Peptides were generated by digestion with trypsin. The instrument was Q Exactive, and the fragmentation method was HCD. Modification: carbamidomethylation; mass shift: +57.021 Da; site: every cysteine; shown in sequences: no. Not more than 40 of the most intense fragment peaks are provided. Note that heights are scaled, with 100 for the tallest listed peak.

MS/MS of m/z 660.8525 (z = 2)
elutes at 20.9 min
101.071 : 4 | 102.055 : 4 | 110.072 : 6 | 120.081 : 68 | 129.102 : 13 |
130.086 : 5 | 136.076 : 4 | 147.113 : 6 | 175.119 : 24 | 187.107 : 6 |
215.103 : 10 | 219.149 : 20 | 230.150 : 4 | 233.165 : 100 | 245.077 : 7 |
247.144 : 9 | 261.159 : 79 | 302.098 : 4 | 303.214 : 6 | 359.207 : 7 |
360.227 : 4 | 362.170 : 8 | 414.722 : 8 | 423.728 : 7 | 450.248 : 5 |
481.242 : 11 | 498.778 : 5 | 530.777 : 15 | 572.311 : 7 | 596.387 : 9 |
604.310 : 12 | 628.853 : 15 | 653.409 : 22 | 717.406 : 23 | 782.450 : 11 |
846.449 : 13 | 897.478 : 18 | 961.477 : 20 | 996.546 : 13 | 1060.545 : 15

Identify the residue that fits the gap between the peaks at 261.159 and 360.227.
gap=99.068; residue=valine (V); residue mass=99.068

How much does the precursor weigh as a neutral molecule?
The expression (m/z − 1.00728) × 2 evaluates to 1319.690 Da.

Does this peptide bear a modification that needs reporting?
Yes, the peptide bears oxidation on M9.

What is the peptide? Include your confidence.
IFVDEGPIM(+15.99)KR
Probability: 99%

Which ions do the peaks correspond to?
175.119 is y1, 303.214 is y2, 450.248 is y3, 717.406 is y6, 359.207 is y6 2+, 846.449 is y7, 423.728 is y7 2+, 961.477 is y8, 481.242 is y8 2+, 1060.545 is y9, 530.777 is y9 2+, 604.310 is y10 2+, 261.159 is b2, 360.227 is b3, 596.387 is y5-CH4SO, 653.409 is y6-CH4SO, 782.450 is y7-CH4SO, 414.722 is y7-H2O 2+, 897.478 is y8-CH4SO, 996.546 is y9-CH4SO, 498.778 is y9-CH4SO 2+, 572.311 is y10-CH4SO 2+, 233.165 is a2, 628.853 is p-CH4SO 2+, 187.107 is int VD-CO, 215.103 is int VD, 219.149 is int FV-CO, 245.077 is int DE, 247.144 is int FV, 302.098 is int DEG, 362.170 is int FVD, 102.055 is Imm-E, 120.081 is Imm-F

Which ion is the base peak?
The ion at m/z 233.165 is a2, corresponding to the first 2 residues (IF), charge 1+, minus CO.

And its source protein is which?
Large ribosomal subunit protein uL22 (rplV, B6EPT0), residues 74 to 84.

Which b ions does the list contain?
b2 and b3.

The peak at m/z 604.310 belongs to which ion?
m/z 604.310 = y10 2+; the last 10 residues (FVDEGPIMKR), charge 2+.